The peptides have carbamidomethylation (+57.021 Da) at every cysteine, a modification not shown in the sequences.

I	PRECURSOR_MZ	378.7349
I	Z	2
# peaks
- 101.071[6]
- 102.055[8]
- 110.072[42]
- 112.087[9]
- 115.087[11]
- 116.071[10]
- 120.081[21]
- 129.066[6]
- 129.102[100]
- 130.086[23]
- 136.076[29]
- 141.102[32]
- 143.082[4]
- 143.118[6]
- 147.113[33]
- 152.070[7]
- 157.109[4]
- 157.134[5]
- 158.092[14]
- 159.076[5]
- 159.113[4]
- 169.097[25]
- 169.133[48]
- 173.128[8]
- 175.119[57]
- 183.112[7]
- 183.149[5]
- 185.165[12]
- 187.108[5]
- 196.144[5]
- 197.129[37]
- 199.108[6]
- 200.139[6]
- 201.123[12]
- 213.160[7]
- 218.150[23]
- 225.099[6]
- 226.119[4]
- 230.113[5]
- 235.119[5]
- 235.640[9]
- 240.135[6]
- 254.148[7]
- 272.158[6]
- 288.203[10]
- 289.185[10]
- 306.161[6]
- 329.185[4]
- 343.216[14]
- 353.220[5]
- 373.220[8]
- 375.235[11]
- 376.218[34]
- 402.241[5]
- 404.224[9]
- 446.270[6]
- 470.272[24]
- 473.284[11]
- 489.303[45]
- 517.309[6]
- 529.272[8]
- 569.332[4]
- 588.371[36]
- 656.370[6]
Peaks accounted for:
| m/z | ion |
|---|---|
| 147.113 | y1 |
| 218.150 | y2 |
| 289.185 | y3 |
| 376.218 | y4 |
| 489.303 | y5 |
| 588.371 | y6 |
| 343.216 | y7(2+) |
| 169.097 | b2 |
| 129.102 | y1-H2O |
| 130.086 | y1-NH3 |
| 200.139 | y2-H2O |
| 201.123 | y2-NH3 |
| 272.158 | y3-NH3 |
| 141.102 | a2 |
| 230.113 | int SAA |
ID: APVISAAK
Confidence in the match: near certain, 99%
PTMs: none
Monoisotopic mass: 755.4541 Da
Error: +1.5 ppm
Intensity explained: 42%
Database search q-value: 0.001
Measured neutral mass: 755.455 Da
Peptide ends: one end was not made by the enzyme

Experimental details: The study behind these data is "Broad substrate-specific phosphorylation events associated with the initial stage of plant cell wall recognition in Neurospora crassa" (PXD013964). Organism of origin: Neurospora crassa. Recorded for this sample: strain: FGSC 2489; genotype: wild type; medium: Vogel's salts, pre-grown on 2% sucrose; treatment: glucomannodextrins; dose: 2 mM; time: 2 minute. The proteins were cleaved with trypsin. Analysis was carried out on Q Exactive.